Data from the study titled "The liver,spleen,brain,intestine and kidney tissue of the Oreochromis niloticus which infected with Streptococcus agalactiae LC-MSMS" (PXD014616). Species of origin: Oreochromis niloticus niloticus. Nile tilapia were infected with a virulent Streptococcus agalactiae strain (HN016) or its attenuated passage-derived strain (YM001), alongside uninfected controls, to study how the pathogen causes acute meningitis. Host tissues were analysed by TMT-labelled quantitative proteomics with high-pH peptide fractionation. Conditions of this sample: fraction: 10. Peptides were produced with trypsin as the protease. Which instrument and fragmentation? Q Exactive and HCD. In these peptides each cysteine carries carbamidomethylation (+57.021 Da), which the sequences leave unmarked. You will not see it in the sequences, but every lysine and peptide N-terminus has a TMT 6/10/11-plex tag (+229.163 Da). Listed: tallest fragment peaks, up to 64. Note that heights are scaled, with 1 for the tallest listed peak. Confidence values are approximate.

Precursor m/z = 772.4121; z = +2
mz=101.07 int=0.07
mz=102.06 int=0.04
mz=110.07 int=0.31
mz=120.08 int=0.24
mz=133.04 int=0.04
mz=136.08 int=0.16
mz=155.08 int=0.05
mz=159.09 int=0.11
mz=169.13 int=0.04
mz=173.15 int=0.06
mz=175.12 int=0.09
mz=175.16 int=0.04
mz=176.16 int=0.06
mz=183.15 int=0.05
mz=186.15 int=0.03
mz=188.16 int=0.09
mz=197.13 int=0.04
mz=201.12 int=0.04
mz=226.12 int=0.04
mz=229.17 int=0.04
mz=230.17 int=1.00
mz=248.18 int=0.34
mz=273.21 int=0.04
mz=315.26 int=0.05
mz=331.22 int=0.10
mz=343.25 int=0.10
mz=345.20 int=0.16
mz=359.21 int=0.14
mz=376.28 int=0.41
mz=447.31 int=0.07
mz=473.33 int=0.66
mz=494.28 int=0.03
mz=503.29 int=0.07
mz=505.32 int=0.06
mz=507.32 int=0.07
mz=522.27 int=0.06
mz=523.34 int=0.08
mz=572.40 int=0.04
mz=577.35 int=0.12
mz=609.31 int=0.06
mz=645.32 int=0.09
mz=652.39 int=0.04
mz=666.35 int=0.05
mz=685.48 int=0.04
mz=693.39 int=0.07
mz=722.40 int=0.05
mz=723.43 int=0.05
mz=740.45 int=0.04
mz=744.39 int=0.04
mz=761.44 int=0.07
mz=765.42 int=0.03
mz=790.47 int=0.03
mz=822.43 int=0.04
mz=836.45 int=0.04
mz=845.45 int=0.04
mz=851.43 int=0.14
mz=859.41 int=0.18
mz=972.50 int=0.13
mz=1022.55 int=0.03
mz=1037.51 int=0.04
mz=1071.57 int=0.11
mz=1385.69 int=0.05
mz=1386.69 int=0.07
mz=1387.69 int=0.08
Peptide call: EYSLEWMK
Confidence: 99%
Monoisotopic mass: 1542.8158 Da | Precursor error: -4.0 ppm | Intensity explained: 37% | Bonds covered: 7 of 7 | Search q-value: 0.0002 | From protein: NAD-dependent protein deacetylase (SIRT2, I3KII7) | Residues: 202-209
Fragment matches:
102.06 → imm(E)
136.08 → imm(Y)
159.09 → imm(W)
230.17 → intact tag
331.22 → a(1)
359.21 → b(1)
376.28 → y(1)
494.28 → a(2)
507.32 → y(2)
522.27 → b(2)
609.31 → b(3)
693.39 → y(3)
722.40 → b(4)
822.43 → y(4)
851.43 → b(5)
1022.55 → y(6)
1037.51 → b(6)
Probably co-isolated: DWNVDLVPK (2+), giving y(2) 473.33, y(3) 572.40, b(3) 645.32, y(4) 685.48, b(4) 744.39, b(5) 859.41, b(6) 972.50, b(7) 1071.57